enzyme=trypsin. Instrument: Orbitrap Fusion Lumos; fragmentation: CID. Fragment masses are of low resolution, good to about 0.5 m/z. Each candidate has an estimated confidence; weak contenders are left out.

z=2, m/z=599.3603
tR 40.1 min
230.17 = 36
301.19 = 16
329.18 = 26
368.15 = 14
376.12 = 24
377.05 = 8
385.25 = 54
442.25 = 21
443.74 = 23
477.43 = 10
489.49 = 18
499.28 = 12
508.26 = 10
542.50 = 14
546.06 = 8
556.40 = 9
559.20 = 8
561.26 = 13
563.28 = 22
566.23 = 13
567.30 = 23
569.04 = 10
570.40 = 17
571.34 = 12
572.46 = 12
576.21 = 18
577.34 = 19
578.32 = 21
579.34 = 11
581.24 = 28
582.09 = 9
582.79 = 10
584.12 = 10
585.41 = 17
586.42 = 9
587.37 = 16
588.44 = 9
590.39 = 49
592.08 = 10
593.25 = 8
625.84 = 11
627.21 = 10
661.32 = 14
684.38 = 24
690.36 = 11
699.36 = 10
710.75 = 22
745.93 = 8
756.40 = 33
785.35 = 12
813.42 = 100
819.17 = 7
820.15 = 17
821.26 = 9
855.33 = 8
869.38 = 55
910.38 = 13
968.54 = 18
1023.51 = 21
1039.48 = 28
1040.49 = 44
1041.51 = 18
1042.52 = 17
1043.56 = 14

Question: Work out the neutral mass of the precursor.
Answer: Computed: 1196.706 Da. Method: (m/z − 1.00728) × 2.

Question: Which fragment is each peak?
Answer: 301.19 a(1); 329.18 b(1); 368.15 y(3)-NH3; 385.25 y(3); 442.25 b(2); 499.28 b(3); 570.40 b(4); 590.39 prec-H2O^2+; 684.38 b(6); 699.36 y(7); 756.40 y(8); 813.42 b(7); 869.38 y(9); 910.38 b(8); 1023.51 b(9)

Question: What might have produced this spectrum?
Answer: (tmt)-VIGAGGEPLR - high

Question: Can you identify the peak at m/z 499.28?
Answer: The annotation at m/z 499.28 is b(3), which stands for the first 3 residues (VIG), charge 1+.